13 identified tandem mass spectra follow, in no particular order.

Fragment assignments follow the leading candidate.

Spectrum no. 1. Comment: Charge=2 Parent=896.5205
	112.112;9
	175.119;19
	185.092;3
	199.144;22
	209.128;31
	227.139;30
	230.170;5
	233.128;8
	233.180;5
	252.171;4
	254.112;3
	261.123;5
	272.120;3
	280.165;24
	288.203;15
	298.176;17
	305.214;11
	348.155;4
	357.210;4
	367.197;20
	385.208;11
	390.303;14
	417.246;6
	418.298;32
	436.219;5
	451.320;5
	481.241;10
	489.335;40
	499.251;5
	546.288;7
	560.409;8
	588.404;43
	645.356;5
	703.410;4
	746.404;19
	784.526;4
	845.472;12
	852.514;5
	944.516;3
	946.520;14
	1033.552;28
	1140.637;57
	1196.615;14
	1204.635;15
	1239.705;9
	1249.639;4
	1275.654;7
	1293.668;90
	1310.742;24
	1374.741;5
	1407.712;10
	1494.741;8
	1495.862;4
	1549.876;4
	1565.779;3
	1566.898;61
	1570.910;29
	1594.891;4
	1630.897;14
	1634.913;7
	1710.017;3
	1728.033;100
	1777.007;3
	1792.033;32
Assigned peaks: 175.119 -> y_1 | 288.203 -> y_2 | 1204.635 -> y_11 | 1374.741 -> y_13 | 418.298 -> b_1 | 489.335 -> b_2 | 588.404 -> b_3 | 784.526 -> b_5 | 944.516 -> y_9-CH4SO | 1140.637 -> y_11-CH4SO | 1239.705 -> y_12-CH4SO | 1310.742 -> y_13-CH4SO | 390.303 -> a_1 | 560.409 -> a_3 | 1792.033 -> p | 305.214 -> intact tag
Call: [+304.2071]-IAVPVQSM[+15.9949]ASLSIR - high
Measured neutral mass: 1791.026 Da

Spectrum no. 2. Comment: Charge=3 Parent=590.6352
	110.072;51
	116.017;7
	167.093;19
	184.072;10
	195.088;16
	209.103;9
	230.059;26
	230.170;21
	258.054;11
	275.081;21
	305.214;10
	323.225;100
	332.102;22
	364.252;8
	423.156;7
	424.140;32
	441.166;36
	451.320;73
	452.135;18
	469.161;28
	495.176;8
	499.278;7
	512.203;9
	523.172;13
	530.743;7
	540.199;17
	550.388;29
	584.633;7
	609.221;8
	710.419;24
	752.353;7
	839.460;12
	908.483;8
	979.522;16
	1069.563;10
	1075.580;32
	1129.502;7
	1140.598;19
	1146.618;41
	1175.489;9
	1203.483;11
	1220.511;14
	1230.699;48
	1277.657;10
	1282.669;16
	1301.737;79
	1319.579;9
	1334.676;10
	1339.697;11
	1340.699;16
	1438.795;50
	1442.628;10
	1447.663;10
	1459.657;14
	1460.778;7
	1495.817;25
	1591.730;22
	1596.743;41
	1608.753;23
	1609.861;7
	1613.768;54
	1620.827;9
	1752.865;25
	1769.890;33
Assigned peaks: 451.320 -> y_1 | 550.388 -> y_2 | 710.419 -> y_3 | 839.460 -> y_4 | 530.743 -> b_7^2 | 1220.511 -> b_8 | 1319.579 -> b_9 | 908.483 -> y_5-H2O | 979.522 -> y_6-H2O | 1203.483 -> b_8-NH3 | 584.633 -> p-H2O^3 | 1769.890 -> p | 110.072 -> Imm-H | 305.214 -> intact tag
Call: [+304.2071]-C[+57.0215]NGHASEC[+57.0215]VK[+304.2071] - very high
Measured neutral mass: 1768.884 Da

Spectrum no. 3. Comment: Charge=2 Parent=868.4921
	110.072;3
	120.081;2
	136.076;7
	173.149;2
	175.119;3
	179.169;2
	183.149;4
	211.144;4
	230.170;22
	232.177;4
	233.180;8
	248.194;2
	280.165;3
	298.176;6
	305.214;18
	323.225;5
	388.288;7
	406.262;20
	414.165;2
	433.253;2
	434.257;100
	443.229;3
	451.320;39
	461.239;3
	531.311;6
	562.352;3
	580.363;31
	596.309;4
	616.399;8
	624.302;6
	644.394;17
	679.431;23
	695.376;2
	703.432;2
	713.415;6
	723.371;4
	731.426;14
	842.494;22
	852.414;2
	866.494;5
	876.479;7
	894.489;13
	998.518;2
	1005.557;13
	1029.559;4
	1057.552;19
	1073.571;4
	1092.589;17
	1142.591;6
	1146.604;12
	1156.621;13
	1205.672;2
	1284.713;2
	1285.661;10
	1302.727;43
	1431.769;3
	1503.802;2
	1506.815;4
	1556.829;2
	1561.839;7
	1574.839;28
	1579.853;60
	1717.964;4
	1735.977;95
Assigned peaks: 451.320 -> y_1 | 580.363 -> y_2 | 679.431 -> y_3 | 842.494 -> y_4 | 1005.557 -> y_5 | 1092.589 -> y_6 | 1205.672 -> y_7 | 1302.727 -> y_8 | 434.257 -> b_1 | 531.311 -> b_2 | 644.394 -> b_3 | 731.426 -> b_4 | 894.489 -> b_5 | 1057.552 -> b_6 | 1156.621 -> b_7 | 1285.661 -> b_8 | 562.352 -> y_2-H2O | 1284.713 -> y_8-H2O | 713.415 -> b_4-H2O | 876.479 -> b_5-H2O | 406.262 -> a_1 | 616.399 -> a_3 | 703.432 -> a_4 | 866.494 -> a_5 | 1029.559 -> a_6 | 1735.977 -> p | 183.149 -> int(PL-CO) | 211.144 -> int(PL) | 280.165 -> int(PLS-H2O) | 298.176 -> int(PLS) | 414.165 -> int(SYY) | 461.239 -> int(PLSY) | 624.302 -> int(PLSYY) | 723.371 -> int(PLSYYV) | 136.076 -> Imm-Y | 305.214 -> intact tag
Call: [+304.2071]-EPLSYYVEK[+304.2071] - very high
Measured neutral mass: 1734.970 Da

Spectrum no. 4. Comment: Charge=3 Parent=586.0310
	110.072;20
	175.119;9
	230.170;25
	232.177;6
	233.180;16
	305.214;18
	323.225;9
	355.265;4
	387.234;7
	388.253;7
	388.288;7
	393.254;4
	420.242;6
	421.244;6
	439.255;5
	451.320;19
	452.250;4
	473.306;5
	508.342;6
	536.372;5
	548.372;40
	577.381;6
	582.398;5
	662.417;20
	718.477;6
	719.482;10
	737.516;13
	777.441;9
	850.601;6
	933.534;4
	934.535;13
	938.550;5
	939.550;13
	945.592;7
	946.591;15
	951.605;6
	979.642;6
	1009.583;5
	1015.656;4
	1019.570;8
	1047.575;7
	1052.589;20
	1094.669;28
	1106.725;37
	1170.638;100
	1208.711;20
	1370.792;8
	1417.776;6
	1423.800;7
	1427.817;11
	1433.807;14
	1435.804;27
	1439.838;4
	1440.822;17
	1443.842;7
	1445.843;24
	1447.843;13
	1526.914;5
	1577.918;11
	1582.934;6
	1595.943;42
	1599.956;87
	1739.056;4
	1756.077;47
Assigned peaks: 451.320 -> y_1 | 548.372 -> y_2 | 662.417 -> y_3 | 777.441 -> y_4 | 1019.570 -> y_6 | 737.516 -> b_1 | 850.601 -> b_2 | 979.642 -> b_3 | 1094.669 -> b_4 | 1208.711 -> b_5 | 1756.077 -> p | 305.214 -> intact tag
Call: [+304.2071]-K[+304.2071]LEDNPK[+304.2071] - very high
Measured neutral mass: 1755.071 Da

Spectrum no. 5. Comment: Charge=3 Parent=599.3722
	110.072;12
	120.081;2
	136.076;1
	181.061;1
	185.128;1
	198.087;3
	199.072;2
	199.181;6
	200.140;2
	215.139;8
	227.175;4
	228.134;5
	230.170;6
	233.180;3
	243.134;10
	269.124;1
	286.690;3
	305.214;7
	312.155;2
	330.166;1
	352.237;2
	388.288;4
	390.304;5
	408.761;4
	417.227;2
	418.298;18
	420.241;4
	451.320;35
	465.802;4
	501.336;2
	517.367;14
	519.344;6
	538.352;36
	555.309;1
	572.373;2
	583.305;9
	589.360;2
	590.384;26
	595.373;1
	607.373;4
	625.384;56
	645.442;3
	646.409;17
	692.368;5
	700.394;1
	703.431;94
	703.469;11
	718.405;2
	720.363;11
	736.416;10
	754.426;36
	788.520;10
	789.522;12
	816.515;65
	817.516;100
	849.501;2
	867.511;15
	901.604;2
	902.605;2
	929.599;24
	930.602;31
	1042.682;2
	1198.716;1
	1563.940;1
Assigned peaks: 451.320 -> y_1 | 538.352 -> y_2 | 625.384 -> y_3 | 754.426 -> y_4 | 867.511 -> y_5 | 418.298 -> b_1 | 517.367 -> b_2 | 646.409 -> b_3 | 703.431 -> b_4 | 816.515 -> b_5 | 929.599 -> b_6 | 1042.682 -> b_7 | 607.373 -> y_3-H2O | 736.416 -> y_4-H2O | 849.501 -> y_5-H2O | 390.304 -> a_1 | 788.520 -> a_5 | 901.604 -> a_6 | 199.181 -> int(LI-CO) | 215.139 -> int(IE-CO) | 227.175 -> int(LI) | 243.134 -> int(IE) | 312.155 -> int(IES-H2O) | 330.166 -> int(IES) | 305.214 -> intact tag | 902.605 -> a_6 iso1
Call: [+304.2071]-LVEGLIIESSK[+304.2071] - very high
Measured neutral mass: 1795.095 Da

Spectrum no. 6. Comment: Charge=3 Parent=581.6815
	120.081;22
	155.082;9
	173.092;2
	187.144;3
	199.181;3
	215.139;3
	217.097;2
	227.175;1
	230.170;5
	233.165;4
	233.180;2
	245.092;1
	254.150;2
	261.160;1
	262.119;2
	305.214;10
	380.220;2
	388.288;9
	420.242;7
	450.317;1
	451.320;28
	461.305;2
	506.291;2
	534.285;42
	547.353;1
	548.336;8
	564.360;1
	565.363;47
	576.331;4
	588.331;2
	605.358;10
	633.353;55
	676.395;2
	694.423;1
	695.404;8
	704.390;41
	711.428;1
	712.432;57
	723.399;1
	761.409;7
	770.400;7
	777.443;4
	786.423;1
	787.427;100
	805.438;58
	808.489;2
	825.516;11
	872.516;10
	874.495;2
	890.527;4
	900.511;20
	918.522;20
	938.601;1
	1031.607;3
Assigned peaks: 451.320 -> y_1 | 565.363 -> y_2 | 712.432 -> y_3 | 825.516 -> y_4 | 938.601 -> y_5 | 420.242 -> b_1 | 534.285 -> b_2 | 633.353 -> b_3 | 704.390 -> b_4 | 805.438 -> b_5 | 918.522 -> b_6 | 1031.607 -> b_7 | 547.353 -> y_2-H2O | 548.336 -> y_2-NH3 | 694.423 -> y_3-H2O | 695.404 -> y_3-NH3 | 808.489 -> y_4-NH3 | 787.427 -> b_5-H2O | 900.511 -> b_6-H2O | 506.291 -> a_2 | 605.358 -> a_3 | 676.395 -> a_4 | 777.443 -> a_5 | 890.527 -> a_6 | 155.082 -> int(AT-H2O) | 173.092 -> int(AT) | 187.144 -> int(TL-CO) | 199.181 -> int(LI-CO) | 215.139 -> int(TL) | 227.175 -> int(LI) | 233.165 -> int(IF-CO) | 261.160 -> int(IF) | 262.119 -> int(FN) | 120.081 -> Imm-F | 305.214 -> intact tag
Call: [+304.2071]-DNVATLIFNK[+304.2071] - very high
Measured neutral mass: 1742.023 Da

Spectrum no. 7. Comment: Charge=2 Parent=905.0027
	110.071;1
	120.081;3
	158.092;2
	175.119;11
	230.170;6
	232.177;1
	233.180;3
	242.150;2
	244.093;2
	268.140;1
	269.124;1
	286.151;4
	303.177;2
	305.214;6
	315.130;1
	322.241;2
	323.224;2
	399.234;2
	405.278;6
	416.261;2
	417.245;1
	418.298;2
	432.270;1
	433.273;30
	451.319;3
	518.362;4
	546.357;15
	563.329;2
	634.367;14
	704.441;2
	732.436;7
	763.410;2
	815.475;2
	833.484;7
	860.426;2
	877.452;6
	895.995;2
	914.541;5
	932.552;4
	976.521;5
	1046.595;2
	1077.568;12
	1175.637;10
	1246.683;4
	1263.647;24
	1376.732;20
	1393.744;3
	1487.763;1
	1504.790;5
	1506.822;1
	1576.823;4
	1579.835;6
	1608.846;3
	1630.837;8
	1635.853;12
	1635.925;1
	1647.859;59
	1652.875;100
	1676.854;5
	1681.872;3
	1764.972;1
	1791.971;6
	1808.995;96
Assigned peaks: 175.119 -> y_1 | 303.177 -> y_2 | 416.261 -> y_3 | 563.329 -> y_4 | 634.367 -> y_5 | 763.410 -> y_6 | 877.452 -> y_7 | 976.521 -> y_8 | 1077.568 -> y_9 | 1263.647 -> y_10 | 1376.732 -> y_11 | 433.273 -> b_1 | 546.357 -> b_2 | 732.436 -> b_3 | 833.484 -> b_4 | 932.552 -> b_5 | 1046.595 -> b_6 | 1175.637 -> b_7 | 1246.683 -> b_8 | 1393.744 -> b_9 | 1506.822 -> b_10 | 158.092 -> y_1-NH3 | 286.151 -> y_2-NH3 | 399.234 -> y_3-NH3 | 860.426 -> y_7-NH3 | 815.475 -> b_4-H2O | 914.541 -> b_5-H2O | 405.278 -> a_1 | 518.362 -> a_2 | 704.441 -> a_3 | 895.995 -> p-H2O^2 | 1808.995 -> p | 315.130 -> int(NEA) | 120.081 -> Imm-F | 305.214 -> intact tag
Call: [+304.2071]-QIWTVNEAFIQR - very high
Measured neutral mass: 1807.991 Da

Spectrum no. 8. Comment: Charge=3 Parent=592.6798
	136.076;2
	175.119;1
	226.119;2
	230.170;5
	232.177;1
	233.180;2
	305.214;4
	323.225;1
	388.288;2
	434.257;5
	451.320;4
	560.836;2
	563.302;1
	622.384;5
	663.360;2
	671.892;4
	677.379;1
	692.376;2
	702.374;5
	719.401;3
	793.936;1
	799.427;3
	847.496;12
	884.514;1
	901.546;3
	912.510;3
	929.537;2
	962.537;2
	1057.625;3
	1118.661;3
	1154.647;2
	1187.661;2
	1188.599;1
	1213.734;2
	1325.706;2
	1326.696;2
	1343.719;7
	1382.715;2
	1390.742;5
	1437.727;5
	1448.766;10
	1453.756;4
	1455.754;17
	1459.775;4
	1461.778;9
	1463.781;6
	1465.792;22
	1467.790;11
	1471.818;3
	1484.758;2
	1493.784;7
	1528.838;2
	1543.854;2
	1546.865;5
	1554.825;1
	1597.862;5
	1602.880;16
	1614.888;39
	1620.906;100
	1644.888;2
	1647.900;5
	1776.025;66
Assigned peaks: 451.320 -> y_1 | 622.384 -> y_3 | 847.496 -> y_5 | 1057.625 -> y_7 | 1213.734 -> y_8 | 671.892 -> y_9^2 | 434.257 -> b_1 | 563.302 -> b_2 | 719.401 -> b_3 | 929.537 -> b_5 | 1154.647 -> b_7 | 1325.706 -> b_9 | 663.360 -> b_9^2 | 702.374 -> b_3-NH3 | 799.427 -> b_4-NH3 | 912.510 -> b_5-NH3 | 901.546 -> a_5 | 1776.025 -> p | 305.214 -> intact tag
Call: [+304.2071]-EERPLPQGNK[+304.2071] - high
Measured neutral mass: 1775.018 Da

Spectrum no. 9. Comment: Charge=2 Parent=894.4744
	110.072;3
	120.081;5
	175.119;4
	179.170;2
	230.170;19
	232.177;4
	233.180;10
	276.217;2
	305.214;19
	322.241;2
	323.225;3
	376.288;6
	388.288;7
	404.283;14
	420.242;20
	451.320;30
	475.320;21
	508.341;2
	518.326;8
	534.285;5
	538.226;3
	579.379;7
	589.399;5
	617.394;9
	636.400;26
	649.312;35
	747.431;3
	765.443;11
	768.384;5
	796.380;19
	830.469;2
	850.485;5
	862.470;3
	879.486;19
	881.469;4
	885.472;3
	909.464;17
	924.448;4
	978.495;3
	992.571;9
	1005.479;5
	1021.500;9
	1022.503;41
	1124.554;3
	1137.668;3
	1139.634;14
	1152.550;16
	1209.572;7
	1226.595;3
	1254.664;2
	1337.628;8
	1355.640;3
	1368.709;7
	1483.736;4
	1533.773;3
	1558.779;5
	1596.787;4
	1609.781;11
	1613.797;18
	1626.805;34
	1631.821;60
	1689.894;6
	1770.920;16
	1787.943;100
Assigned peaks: 451.320 -> y_1 | 579.379 -> y_2 | 636.400 -> y_3 | 765.443 -> y_4 | 879.486 -> y_5 | 992.571 -> y_6 | 1139.634 -> y_7 | 1254.664 -> y_8 | 1368.709 -> y_9 | 420.242 -> b_1 | 534.285 -> b_2 | 649.312 -> b_3 | 796.380 -> b_4 | 909.464 -> b_5 | 1152.550 -> b_7 | 1209.572 -> b_8 | 1337.628 -> b_9 | 747.431 -> y_4-H2O | 768.384 -> a_4 | 881.469 -> a_5 | 1124.554 -> a_7 | 885.472 -> p-H2O^2 | 1787.943 -> p | 120.081 -> Imm-F | 305.214 -> intact tag
Call: [+304.2071]-DNDFLNEGQK[+304.2071] - very high
Measured neutral mass: 1786.934 Da

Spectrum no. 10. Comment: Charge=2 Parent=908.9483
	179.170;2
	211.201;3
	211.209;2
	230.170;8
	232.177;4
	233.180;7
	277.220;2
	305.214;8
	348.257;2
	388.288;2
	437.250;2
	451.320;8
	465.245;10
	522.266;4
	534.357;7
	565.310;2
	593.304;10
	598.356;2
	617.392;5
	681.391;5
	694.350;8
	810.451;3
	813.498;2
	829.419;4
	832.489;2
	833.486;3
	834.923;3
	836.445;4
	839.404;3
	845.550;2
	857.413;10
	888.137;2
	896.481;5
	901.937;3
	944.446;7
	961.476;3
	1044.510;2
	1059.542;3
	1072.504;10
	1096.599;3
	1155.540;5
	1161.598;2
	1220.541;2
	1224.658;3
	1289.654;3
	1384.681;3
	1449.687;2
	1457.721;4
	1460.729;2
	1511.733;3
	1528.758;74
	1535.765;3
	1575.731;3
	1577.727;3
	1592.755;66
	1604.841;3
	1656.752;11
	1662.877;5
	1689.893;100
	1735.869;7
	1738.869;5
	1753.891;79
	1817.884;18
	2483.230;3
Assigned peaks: 451.320 -> y_1 | 598.356 -> y_2 | 465.245 -> b_1 | 522.266 -> b_2 | 593.304 -> b_3 | 694.350 -> b_4 | 857.413 -> b_5 | 944.446 -> b_6 | 1072.504 -> b_7 | 534.357 -> y_2-CH4SO | 681.391 -> y_3-CH4SO | 896.481 -> y_5-CH4SO | 1059.542 -> y_6-CH4SO | 839.404 -> b_5-H2O | 1155.540 -> b_8-CH4SO | 437.250 -> a_1 | 565.310 -> a_3 | 829.419 -> a_5 | 1044.510 -> a_7 | 305.214 -> intact tag
Call: [+304.2071]-C[+57.0215]GATYSQM[+15.9949]M[+15.9949]K[+304.2071] - high
Measured neutral mass: 1815.882 Da

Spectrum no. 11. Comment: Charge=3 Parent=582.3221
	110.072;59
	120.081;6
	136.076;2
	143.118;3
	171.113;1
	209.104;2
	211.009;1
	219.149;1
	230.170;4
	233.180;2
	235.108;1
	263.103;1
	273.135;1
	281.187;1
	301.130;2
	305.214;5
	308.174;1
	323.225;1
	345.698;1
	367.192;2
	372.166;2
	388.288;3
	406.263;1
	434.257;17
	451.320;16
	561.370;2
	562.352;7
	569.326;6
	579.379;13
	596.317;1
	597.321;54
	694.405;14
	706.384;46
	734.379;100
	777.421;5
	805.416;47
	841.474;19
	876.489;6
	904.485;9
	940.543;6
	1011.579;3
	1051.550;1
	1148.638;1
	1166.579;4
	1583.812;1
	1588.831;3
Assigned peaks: 451.320 -> y_1 | 579.379 -> y_2 | 694.405 -> y_3 | 841.474 -> y_4 | 940.543 -> y_5 | 1011.579 -> y_6 | 1148.638 -> y_7 | 434.257 -> b_1 | 597.321 -> b_2 | 734.379 -> b_3 | 805.416 -> b_4 | 904.485 -> b_5 | 1051.550 -> b_6 | 1166.579 -> b_7 | 561.370 -> y_2-H2O | 562.352 -> y_2-NH3 | 406.263 -> a_1 | 569.326 -> a_2 | 706.384 -> a_3 | 777.421 -> a_4 | 876.489 -> a_5 | 143.118 -> int(AV-CO) | 171.113 -> int(AV) | 209.104 -> int(HA) | 235.108 -> int(FD-CO) | 263.103 -> int(FD) | 273.135 -> int(YH-CO) | 301.130 -> int(YH) | 308.174 -> int(HAV) | 372.166 -> int(YHA) | 110.072 -> Imm-H | 120.081 -> Imm-F | 136.076 -> Imm-Y | 305.214 -> intact tag
Call: [+304.2071]-EYHAVFDQK[+304.2071] - very high
Measured neutral mass: 1743.944 Da

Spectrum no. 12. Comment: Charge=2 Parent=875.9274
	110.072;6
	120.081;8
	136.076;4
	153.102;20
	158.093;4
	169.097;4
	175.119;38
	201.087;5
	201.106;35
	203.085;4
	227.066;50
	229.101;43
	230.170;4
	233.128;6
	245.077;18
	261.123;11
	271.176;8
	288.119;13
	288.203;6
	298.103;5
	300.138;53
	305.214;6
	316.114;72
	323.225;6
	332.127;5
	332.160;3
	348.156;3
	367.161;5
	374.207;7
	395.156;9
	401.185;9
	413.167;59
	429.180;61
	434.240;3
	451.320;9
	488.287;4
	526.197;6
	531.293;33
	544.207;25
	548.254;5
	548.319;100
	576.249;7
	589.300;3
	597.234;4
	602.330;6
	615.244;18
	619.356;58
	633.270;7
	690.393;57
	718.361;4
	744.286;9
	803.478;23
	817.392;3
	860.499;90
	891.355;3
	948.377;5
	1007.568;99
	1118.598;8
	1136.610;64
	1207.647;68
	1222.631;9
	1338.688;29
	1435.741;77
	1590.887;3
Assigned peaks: 175.119 -> y_1 | 288.203 -> y_2 | 548.319 -> y_4 | 619.356 -> y_5 | 690.393 -> y_6 | 803.478 -> y_7 | 860.499 -> y_8 | 1007.568 -> y_9 | 1136.610 -> y_10 | 1207.647 -> y_11 | 1338.688 -> y_12 | 1435.741 -> y_13 | 245.077 -> b_2 | 316.114 -> b_3 | 413.167 -> b_4 | 544.207 -> b_5 | 615.244 -> b_6 | 744.286 -> b_7 | 891.355 -> b_8 | 948.377 -> b_9 | 158.093 -> y_1-NH3 | 271.176 -> y_2-NH3 | 434.240 -> y_3-NH3 | 531.293 -> y_4-NH3 | 602.330 -> y_5-NH3 | 1118.598 -> y_10-H2O | 227.066 -> b_2-H2O | 298.103 -> b_3-H2O | 395.156 -> b_4-H2O | 526.197 -> b_5-H2O | 597.234 -> b_6-H2O | 288.119 -> a_3 | 169.097 -> int(AP) | 201.087 -> int(AE) | 201.106 -> int(PM-CO) | 203.085 -> int(MA) | 229.101 -> int(PM) | 233.128 -> int(PY-CO) | 261.123 -> int(PY) | 300.138 -> int(APM) | 332.127 -> int(MAE) | 332.160 -> int(APY) | 348.156 -> int(AEF) | 374.207 -> int(PYL) | 429.180 -> int(PMAE) | 576.249 -> int(PMAEF) | 633.270 -> int(PMAEFG) | 120.081 -> Imm-F | 136.076 -> Imm-Y
Call: [+42.0106]-SDAPMAEFGLAAPYLR - very high
Measured neutral mass: 1749.840 Da

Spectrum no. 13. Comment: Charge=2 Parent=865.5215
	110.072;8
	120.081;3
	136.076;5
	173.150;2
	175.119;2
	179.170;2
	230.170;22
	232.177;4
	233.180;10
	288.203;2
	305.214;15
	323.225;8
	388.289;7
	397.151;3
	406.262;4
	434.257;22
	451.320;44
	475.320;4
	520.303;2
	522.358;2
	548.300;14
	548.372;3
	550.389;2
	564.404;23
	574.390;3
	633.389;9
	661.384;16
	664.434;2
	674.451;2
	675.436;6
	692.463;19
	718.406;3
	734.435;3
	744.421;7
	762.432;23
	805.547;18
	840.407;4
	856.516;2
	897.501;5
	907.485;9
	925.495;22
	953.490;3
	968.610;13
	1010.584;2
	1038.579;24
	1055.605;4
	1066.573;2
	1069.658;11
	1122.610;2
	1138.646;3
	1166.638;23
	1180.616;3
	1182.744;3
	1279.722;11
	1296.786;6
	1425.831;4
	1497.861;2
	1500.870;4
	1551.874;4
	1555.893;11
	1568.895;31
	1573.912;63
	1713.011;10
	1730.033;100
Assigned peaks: 451.320 -> y_1 | 564.404 -> y_2 | 692.463 -> y_3 | 805.547 -> y_4 | 968.610 -> y_5 | 1069.658 -> y_6 | 1182.744 -> y_7 | 1296.786 -> y_8 | 434.257 -> b_1 | 548.300 -> b_2 | 661.384 -> b_3 | 762.432 -> b_4 | 925.495 -> b_5 | 1038.579 -> b_6 | 1166.638 -> b_7 | 1279.722 -> b_8 | 674.451 -> y_3-H2O | 675.436 -> y_3-NH3 | 744.421 -> b_4-H2O | 907.485 -> b_5-H2O | 406.262 -> a_1 | 520.303 -> a_2 | 633.389 -> a_3 | 734.435 -> a_4 | 897.501 -> a_5 | 1010.584 -> a_6 | 1138.646 -> a_7 | 856.516 -> p-H2O^2 | 1730.033 -> p | 136.076 -> Imm-Y | 305.214 -> intact tag
Call: [+304.2071]-ENLTYLQLK[+304.2071] - very high
Measured neutral mass: 1729.028 Da

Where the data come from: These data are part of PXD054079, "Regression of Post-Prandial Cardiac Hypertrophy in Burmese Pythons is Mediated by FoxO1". Organism of origin: Python bivittatus. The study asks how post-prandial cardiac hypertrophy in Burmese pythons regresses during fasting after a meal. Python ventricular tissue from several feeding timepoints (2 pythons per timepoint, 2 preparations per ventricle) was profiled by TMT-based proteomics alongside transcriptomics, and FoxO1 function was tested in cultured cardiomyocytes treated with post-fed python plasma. The digesting enzyme was trypsin. The peptides were measured on Q Exactive HF-X. The software merged each recognised isotope cluster into one peak at charge 1.